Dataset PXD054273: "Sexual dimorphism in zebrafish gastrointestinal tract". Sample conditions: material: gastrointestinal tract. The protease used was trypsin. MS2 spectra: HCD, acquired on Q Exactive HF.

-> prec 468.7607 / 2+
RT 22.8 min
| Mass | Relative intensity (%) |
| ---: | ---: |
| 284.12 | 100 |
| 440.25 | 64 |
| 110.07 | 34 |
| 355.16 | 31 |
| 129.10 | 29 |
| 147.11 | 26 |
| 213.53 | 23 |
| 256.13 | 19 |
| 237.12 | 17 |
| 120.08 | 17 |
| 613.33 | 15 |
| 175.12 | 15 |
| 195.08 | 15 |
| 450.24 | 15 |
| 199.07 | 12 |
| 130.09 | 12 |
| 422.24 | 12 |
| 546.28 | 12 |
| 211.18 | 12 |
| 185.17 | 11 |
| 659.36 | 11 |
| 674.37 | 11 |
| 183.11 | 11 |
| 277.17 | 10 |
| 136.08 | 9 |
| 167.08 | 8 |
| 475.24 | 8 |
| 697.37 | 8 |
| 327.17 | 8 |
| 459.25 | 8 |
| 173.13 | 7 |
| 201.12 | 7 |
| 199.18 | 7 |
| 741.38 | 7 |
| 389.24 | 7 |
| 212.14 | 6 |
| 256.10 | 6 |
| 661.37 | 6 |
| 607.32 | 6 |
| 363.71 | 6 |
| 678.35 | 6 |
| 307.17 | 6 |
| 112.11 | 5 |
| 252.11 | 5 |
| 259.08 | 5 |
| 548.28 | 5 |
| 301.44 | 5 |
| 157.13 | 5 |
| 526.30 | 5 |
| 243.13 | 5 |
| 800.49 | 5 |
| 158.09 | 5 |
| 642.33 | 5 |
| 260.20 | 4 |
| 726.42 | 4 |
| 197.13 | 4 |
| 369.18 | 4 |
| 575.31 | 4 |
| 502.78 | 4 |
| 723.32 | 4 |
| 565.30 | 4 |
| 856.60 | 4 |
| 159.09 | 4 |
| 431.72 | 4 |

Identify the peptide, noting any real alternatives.
#1 [-17.0265]-QVISHLEK: secure

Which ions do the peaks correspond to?
110.07 -> imm H; 129.10 -> y1-H2O; 130.09 -> y1-NH3; 147.11 -> y1; 183.11 -> a2; 307.17 -> y5²⁺; 363.71 -> y6²⁺; 389.24 -> y3; 526.30 -> y4; 548.28 -> b5; 613.33 -> y5; 661.37 -> b6; 726.42 -> y6